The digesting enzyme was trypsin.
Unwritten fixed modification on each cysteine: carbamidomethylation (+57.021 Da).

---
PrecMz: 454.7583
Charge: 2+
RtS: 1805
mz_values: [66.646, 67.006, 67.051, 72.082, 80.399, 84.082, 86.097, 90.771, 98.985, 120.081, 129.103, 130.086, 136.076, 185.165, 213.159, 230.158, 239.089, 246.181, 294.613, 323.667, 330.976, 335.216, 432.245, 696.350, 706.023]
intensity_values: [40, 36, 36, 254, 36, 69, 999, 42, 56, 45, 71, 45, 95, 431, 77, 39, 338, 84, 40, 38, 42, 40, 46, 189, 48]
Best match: LVYTGEVK, 90%
Mods: none | Elemental formula: C42H69N9O13 | Theoretical neutral mass: 907.5015 Da | Precursor error: +0.6 ppm | Share of listed intensity explained: 73% | Bond coverage: 3 of 7 | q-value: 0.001 | Neutral mass: 907.502 Da | Stretches of unproven order: L1-V2, Y3-T4, G5-E6, V7-K8
Fragment assignments:
- y_2, 246.181
- y_4, 432.245
- y_6, 696.350
- b_2, 213.159
- y_1-H2O, 129.103
- y_1-NH3, 130.086
- a_2, 185.165
- imm(V), 72.082
- imm(K-NH3), 84.082
- imm(L/I), 86.097
- imm(Y), 136.076